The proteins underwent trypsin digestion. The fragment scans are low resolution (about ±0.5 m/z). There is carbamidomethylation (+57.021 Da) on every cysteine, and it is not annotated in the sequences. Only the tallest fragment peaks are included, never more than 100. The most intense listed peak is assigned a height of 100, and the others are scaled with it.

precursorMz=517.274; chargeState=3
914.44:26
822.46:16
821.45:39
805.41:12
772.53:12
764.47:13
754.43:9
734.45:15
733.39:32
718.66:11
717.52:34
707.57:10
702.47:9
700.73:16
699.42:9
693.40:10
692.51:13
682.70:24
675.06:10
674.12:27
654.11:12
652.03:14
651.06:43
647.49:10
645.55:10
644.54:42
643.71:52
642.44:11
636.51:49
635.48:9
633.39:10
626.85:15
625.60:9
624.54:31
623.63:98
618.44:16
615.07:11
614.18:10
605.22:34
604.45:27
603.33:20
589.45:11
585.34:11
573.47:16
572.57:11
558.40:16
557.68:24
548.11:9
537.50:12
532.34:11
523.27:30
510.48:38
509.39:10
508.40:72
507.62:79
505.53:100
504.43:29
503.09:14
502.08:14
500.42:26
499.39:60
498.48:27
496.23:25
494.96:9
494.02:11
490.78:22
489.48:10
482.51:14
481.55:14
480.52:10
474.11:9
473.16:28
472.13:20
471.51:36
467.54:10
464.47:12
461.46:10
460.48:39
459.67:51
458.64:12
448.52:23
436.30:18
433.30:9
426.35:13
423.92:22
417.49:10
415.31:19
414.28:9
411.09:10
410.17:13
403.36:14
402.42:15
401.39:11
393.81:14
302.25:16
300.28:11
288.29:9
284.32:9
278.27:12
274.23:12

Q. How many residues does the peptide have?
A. A total of 15 residues.

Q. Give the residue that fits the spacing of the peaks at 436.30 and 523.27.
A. A residue mass of 87.03, that of serine (S), matches the observed gap of 86.97.

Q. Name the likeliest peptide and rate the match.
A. NAAELSLSQISSTTK (prob. 99%)

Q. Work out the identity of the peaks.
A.
m/z 436.30: y4
m/z 523.27: y5 +S
m/z 636.51: y6 +I
m/z 764.47: y7 +Q
m/z 426.35: y8++ +S
m/z 647.49: y12++
m/z 499.39: b5
m/z 699.42: b7 +SL
m/z 393.81: b8++ +S
m/z 914.44: b9 +Q
m/z 702.47: b14++
m/z 505.53: b10-H2O++
m/z 500.42: b5 13C

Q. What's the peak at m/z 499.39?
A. m/z 499.39, ion b5, the first 5 residues (NAAEL), charge 1+.